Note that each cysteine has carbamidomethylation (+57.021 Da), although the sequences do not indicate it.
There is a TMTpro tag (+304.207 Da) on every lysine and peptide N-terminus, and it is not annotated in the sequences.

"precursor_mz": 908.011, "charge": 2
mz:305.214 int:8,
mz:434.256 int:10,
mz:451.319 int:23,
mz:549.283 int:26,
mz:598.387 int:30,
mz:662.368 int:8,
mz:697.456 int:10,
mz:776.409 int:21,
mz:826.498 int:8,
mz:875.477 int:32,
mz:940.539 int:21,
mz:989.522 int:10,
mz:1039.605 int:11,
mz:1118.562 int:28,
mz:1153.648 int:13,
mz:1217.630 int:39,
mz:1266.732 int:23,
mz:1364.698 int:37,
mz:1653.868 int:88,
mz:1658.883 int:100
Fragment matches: 451.319 y1+, 598.387 y2+, 697.456 y3+, 826.498 y4+, 940.539 y5+, 1039.605 y6+, 1153.648 y7+, 1266.732 y8+, 434.256 b1+, 549.283 b2+, 662.368 b3+, 776.409 b4+, 875.477 b5+, 989.522 b6+, 1118.562 b7+, 1217.630 b8+, 1364.698 b9+, 305.214 whole tag
Candidate: EDLNVNEVFK
P(correct): 99%
Modifications: only the fixed ones; Intensity explained: 66%; Bonds covered: 9 of 9; Neutral mass: 1814.007 Da

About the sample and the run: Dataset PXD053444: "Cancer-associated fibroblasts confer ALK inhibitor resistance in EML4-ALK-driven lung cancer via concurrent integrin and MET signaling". The sample derives from Homo sapiens. Urea lysis, reduction/alkylation, Lys-C digestion, TMTpro 16-plex labelling, pooling, high-pH reversed-phase fractionation into 24 concatenated fractions; nanoLC C18 120-min gradient, Q Exactive HF-X, top-20 DDA. Conditions of this sample: run type: fraction series; extract: whole proteome (no phospho-enrichment); tmt channels: vehicle (DMSO) or ALK inhibitor (AL1), monoculture or coculture with fibroblasts, 4 replicates each; fraction: 12.